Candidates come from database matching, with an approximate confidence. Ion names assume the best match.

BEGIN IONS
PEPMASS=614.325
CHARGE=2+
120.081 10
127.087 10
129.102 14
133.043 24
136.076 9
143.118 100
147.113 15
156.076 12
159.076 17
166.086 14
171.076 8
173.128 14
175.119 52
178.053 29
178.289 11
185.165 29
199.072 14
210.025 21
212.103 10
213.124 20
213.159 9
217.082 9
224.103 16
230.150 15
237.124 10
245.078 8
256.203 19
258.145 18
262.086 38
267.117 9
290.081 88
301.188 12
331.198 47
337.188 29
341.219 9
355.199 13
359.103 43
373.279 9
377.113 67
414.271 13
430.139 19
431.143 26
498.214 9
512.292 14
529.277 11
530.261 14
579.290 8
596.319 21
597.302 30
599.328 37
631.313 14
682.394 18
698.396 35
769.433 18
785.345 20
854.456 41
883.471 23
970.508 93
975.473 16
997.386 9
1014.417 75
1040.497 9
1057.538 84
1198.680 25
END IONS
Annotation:
mz,ion
175.119,y1
512.292,y4
599.328,y5
698.396,y6
769.433,y7
883.471,y8
970.508,y9
1057.538,y10
529.277,y10++
258.145,b2
530.261,b5
143.118,a1
230.150,a2
Possible sequences:
1. [Carbamidomethyl]-LSSNAVSHVTR [0.75]
Measured neutral mass: 1226.635 Da

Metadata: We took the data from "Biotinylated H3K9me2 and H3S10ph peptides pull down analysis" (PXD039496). The sample originates from Mus musculus. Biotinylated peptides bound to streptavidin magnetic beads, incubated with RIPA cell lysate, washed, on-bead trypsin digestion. Conditions of this sample: strain: EGFP-SSC cell line; material: spermatogonial stem cell lysate; treatment: H3S10ph peptide bait; time: 48 h differentiation co-culture; extract: biotin-streptavidin peptide pull-down, on-bead digest. The digesting enzyme was trypsin. The instrument used was Orbitrap Fusion Lumos. Fragment m/z values are singly charged equivalents where a charge could be assigned, and as recorded otherwise.